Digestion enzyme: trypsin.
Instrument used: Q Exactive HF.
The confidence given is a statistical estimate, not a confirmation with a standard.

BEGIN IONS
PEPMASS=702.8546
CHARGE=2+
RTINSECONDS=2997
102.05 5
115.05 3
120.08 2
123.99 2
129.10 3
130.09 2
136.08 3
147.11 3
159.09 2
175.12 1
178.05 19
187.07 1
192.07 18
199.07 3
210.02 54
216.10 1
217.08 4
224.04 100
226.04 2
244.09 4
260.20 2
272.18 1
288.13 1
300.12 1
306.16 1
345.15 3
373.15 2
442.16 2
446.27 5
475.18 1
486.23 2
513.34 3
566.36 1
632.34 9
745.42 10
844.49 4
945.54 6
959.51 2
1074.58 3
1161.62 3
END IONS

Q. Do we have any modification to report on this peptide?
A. The answer is no.

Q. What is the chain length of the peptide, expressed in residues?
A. The peptide is 13 residues long.

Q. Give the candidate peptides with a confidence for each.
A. GGESETVIGEWLK
Est. probability: 0.99

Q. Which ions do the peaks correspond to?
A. 745.42 is y6 | 632.34 is y5 | 945.54 is y8 | 102.05 is imm(E) | 446.27 is y3 | 844.49 is y7 | 244.09 is b3 | 115.05 is b2 | 147.11 is y1 | 129.10 is y1-H2O | 1074.58 is y9 | 1161.62 is y10 | 159.09 is imm(W) | 260.20 is y2 | 130.09 is y1-NH3 | 442.16 is b5-H2O | 216.10 is a3

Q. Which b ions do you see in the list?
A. b2 and b3.

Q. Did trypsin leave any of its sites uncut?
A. No missed sites.